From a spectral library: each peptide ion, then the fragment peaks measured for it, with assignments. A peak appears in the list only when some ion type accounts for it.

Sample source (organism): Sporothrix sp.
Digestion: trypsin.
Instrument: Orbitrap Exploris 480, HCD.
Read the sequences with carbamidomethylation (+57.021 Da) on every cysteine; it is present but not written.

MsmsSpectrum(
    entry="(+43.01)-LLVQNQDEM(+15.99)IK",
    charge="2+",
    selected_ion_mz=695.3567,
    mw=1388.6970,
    mz=np.array([129.102,130.087,147.113,157.097,185.165,213.161,228.134,242.187,243.109,260.197,270.181,369.252,407.233,472.278,502.229,511.238,536.274,587.303,651.299,762.336,779.367,829.407,893.404,957.461,1003.448,1004.436,1021.462,1056.539,1120.531]),
    relInt=np.array([57,7,16,85,14,8,14,7,6,6,100,9,11,5,10,5,13,5,13,5,9,22,41,19,7,28,31,16,16]),
    assignment=["a1","y1-NH3","y1","b1","LV-CO internal","LV internal","VQ internal","a2","QN internal","y2","b2","b3","y3","y4-CH4SO","y8-H2O^2","y8^2","y4","y5-CH4SO","y5","y6-NH3","y6","y7-CH4SO","y7","y8-CH4SO","y8-H2O","y8-NH3","y8","y9-CH4SO","y9"]
)
Posterior probability: 0.90